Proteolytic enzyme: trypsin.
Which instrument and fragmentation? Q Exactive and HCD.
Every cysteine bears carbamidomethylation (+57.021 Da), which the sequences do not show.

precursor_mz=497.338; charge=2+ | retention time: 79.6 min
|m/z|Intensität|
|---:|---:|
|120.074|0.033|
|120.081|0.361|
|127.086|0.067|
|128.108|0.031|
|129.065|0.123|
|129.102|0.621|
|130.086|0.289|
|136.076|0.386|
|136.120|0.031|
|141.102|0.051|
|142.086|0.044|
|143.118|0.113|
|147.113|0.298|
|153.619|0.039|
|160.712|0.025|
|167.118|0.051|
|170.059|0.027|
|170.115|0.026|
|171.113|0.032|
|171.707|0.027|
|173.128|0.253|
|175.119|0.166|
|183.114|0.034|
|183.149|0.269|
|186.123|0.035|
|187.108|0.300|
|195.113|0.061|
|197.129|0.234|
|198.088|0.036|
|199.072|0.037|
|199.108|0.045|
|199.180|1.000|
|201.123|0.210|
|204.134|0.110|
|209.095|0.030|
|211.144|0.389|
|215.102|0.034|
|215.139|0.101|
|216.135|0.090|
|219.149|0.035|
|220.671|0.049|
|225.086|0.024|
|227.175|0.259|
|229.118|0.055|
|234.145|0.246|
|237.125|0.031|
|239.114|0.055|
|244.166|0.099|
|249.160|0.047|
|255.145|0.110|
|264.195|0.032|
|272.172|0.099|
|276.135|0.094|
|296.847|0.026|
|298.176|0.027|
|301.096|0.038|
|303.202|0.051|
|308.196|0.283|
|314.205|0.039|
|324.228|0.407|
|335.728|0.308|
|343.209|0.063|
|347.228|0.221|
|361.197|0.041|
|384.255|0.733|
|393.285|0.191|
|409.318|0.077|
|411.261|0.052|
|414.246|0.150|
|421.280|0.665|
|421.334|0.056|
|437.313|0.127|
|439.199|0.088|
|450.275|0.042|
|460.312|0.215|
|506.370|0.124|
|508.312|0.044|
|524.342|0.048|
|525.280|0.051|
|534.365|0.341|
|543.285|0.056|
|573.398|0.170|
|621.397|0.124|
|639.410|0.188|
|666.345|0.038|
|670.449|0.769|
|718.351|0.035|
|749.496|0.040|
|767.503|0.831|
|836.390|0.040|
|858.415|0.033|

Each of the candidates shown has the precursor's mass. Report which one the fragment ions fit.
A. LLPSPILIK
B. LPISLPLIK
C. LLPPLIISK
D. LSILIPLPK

C - LLPPLIISK. Counting the matched b and y ions gives 10 for A, 8 for B, 13 for C and 4 for D.

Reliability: very strong
Fragment annotation:
  147.113 y1
  234.145 y2
  347.228 y3
  460.312 y4
  573.398 y5
  670.449 y6
  335.728 y6^2
  767.503 y7
  384.255 y7^2
  227.175 b2
  324.228 b3
  421.280 b4
  534.365 b5
  129.102 y1-18
  130.086 y1-17
  216.135 y2-18
  749.496 y7-18
  199.180 a2
  393.285 a4
  506.370 a5
  167.118 int. PP-28
  173.128 int. IS-28
  183.114 int. IS-18
  183.149 int. LP-28
  195.113 int. PP
  201.123 int. IS
  211.144 int. LP
  308.196 int. LPP
  314.205 int. IIS
  437.313 int. PLII
  524.342 int. PLIIS
  621.397 int. PPLIIS